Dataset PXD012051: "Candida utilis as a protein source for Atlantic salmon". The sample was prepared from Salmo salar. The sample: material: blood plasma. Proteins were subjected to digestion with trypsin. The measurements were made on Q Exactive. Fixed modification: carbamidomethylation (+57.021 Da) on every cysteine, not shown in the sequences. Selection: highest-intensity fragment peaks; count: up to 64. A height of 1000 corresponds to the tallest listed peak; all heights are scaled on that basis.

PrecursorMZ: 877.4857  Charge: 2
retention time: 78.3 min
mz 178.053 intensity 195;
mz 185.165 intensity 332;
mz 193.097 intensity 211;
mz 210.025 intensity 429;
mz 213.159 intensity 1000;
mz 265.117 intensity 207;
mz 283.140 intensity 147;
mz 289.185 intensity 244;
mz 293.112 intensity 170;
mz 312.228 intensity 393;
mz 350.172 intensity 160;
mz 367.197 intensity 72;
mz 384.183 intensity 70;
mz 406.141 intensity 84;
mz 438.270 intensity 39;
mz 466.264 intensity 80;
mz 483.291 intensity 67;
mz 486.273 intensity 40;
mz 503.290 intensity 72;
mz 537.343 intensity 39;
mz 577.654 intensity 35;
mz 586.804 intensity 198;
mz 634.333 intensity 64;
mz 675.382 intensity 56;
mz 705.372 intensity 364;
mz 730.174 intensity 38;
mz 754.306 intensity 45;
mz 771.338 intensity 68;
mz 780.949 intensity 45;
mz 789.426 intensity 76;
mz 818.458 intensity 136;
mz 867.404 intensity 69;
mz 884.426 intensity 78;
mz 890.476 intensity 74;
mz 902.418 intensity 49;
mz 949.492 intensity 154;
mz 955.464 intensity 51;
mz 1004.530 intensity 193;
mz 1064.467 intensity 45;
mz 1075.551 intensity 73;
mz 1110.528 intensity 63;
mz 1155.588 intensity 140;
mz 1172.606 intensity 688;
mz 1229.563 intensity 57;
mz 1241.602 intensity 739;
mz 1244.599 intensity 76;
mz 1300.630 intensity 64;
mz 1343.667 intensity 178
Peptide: VLVVGNPANTNCLIAAK, probability 99%
Modifications: only the fixed ones; Formula: C76H132N22O23S; Calculated monoisotopic mass: 1752.9556 Da; Precursor error: +0.7 ppm; Backbone bonds with an ion: 9 of 16; Order taken from the database: V1-L2, G5-N6, A8-N9, C12-I14, A15-K17
Fragment matches: y(3)+ 289.185 | y(6)+ 675.382 | y(7)+ 789.426 | y(8)+ 890.476 | y(10)+ 1075.551 | y(11)+ 1172.606 | y(11)++ 586.804 | y(13)+ 1343.667 | b(2)+ 213.159 | b(3)+ 312.228 | y(11)-NH3+ 1155.588 | a(2)+ 185.165 | int. NPA 283.140